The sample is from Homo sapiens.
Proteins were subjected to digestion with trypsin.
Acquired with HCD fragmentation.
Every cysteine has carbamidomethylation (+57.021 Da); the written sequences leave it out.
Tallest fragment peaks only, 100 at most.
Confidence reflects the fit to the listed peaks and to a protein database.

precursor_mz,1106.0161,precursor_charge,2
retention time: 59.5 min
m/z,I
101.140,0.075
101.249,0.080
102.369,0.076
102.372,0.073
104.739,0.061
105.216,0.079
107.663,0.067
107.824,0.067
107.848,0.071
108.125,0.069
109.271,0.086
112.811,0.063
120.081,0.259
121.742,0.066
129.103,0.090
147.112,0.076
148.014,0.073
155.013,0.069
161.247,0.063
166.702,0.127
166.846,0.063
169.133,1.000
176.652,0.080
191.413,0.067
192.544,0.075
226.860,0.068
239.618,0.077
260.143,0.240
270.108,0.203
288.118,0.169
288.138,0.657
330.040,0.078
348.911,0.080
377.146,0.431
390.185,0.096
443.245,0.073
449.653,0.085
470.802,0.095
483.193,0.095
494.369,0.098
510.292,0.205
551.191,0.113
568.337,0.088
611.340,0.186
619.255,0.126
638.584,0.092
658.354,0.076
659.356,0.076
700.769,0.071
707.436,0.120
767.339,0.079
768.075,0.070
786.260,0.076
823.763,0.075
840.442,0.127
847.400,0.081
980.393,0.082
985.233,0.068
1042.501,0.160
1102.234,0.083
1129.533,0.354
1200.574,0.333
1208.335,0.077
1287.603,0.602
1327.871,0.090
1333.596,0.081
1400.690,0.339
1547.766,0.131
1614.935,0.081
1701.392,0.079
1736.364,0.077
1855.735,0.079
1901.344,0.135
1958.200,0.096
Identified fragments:
147.112 y1 +K
510.292 y4 +SLY
611.340 y5 +T
840.442 y7 +TQ
1042.501 y9 +SD
1129.533 y10 +S
1200.574 y11 +A
1287.603 y12 +S
1400.690 y13 +L
1547.766 y14 +F
288.138 b2 +(carb)-LM
129.103 a1
260.143 a2
377.146 internal-FND
120.081 immonium F
Peptide: (carb)-LMFNDFLSASSDTQTSLYK
Reliability: 0.99
Also possible: nothing close
Molecular formula: C97H147N23O34S; Calculated mass: 2210.0202 Da; Precursor mass error: -1.1 ppm; Bond coverage: 11 of 18; Protein: Hydroxymethylglutaryl-CoA synthase, mitochondrial (HMGCS2, P54868); Organism: Homo sapiens